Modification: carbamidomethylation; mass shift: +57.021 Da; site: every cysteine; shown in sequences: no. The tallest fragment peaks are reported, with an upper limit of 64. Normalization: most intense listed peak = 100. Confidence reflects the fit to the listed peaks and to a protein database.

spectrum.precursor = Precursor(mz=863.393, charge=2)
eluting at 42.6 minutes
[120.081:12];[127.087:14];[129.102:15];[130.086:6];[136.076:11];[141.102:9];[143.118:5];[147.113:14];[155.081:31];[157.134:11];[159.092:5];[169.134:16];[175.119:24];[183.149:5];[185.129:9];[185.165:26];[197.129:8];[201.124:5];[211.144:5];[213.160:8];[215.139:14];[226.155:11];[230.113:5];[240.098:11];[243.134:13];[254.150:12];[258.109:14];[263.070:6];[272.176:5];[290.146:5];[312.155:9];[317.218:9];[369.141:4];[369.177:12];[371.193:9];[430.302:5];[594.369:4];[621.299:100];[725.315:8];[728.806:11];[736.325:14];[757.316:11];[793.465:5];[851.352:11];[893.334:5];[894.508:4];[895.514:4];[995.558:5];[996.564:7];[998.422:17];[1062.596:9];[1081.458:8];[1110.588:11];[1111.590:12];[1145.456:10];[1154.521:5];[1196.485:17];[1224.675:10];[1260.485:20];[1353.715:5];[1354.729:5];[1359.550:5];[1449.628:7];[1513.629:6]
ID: LVGPVDM[Oxidation]FDDPSFDR
Probability: 0.99
PTMs: oxidation on M7
Formula: C76H112N18O26S
Calculated monoisotopic mass: 1724.7716 Da
Bond coverage: 11 of 14
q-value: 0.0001
Protein: Fructose-1,6-bisphosphate aldolase/phosphatase (fbp, A0A7J4MVX9)
Residues: 303-317
Observed mass: 1724.771 Da
Residues the ladder does not order: L1-V2, P11-F13
Peak labels: {"120.081": "immonium F", "175.119": "y1", "185.165": "a2", "213.160": "b2", "254.150": "int(VGP)", "290.146": "y2", "312.155": "int(PVD)", "369.177": "int(GPVD)", "621.299": "y5", "725.315": "y13-CH4SO++", "728.806": "y12++", "736.325": "y6", "757.316": "y13++", "851.352": "y7", "998.422": "y8", "1081.458": "y9-CH4SO", "1145.456": "y9", "1196.485": "y10-CH4SO", "1260.485": "y10", "1359.550": "y11", "1449.628": "y13-CH4SO", "1513.629": "y13"}

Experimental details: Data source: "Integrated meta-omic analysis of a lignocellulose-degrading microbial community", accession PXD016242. Sample conditions: organism: SEM1b microbial consortium (Ruminiclostridium thermocellum, Coprothermobacter proteolyticus, Methanothermobacter thermautotrophicus and others); material: cells from culture; medium: spruce cellulose medium; time: 23 h. enzyme=trypsin. Instrument: Q Exactive (fragmentation by HCD).